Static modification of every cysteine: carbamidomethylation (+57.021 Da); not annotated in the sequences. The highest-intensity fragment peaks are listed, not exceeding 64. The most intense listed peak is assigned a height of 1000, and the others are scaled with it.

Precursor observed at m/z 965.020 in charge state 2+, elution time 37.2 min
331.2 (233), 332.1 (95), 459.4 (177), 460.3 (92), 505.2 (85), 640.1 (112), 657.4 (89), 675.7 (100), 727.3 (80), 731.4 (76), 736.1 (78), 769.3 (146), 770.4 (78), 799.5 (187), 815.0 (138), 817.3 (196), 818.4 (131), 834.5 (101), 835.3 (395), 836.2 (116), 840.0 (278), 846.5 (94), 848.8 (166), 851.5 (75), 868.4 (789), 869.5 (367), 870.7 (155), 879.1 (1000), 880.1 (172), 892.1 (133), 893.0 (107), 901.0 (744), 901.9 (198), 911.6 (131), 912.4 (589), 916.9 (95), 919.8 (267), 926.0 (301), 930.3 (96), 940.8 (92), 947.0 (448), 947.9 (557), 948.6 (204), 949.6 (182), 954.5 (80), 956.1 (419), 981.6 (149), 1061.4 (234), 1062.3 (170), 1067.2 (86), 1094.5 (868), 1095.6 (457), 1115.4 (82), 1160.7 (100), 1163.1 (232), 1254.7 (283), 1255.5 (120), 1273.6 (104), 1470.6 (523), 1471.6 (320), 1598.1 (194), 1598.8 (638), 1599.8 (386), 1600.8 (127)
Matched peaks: y3 (331.2) | y4 (459.4) | y7 (835.3) | y8 (948.6) | y9 (1061.4) | y10 (1160.7) | y11 (1273.6) | y15++ (879.1) | b7 (769.3) | b8 (868.4) | b9 (981.6) | b10 (1094.5) | b11 (1254.7) | b13 (1470.6) | b13++ (736.1) | b14 (1598.8) | b16++ (892.1) | y6-H2O (657.4) | y7-H2O (817.3) | b8-NH3 (851.5) | precursor-H2O++ (956.1) | b7 13C (770.4) | y7-H2O 13C (818.4) | y7 13C (836.2) | b8 13C (869.5) | y9 13C (1062.3) | b10 13C (1095.6) | b13 13C (1471.6) | b14 13C (1599.8)
Call: GDRNVNLVLLCSEKPSK, probability 99%
Protein: Zinc finger RNA-binding protein (ZFR, Q96KR1)
Residues: 802-818
Taxon: Homo sapiens
Stretches of unproven order: G1-D2, R3-N6, S12-E13, P15-S16

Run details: Sample source (organism): Homo sapiens. Experimental condition: material: cultured cells; health: colorectal cancer; mixed cell lines: SW480 (non-metastatic) and SW620 (metastatic). Protease for the digest: trypsin. Measurements were performed with LTQ Orbitrap Velos as the instrument. Fragment masses are of low resolution, good to about 0.5 m/z.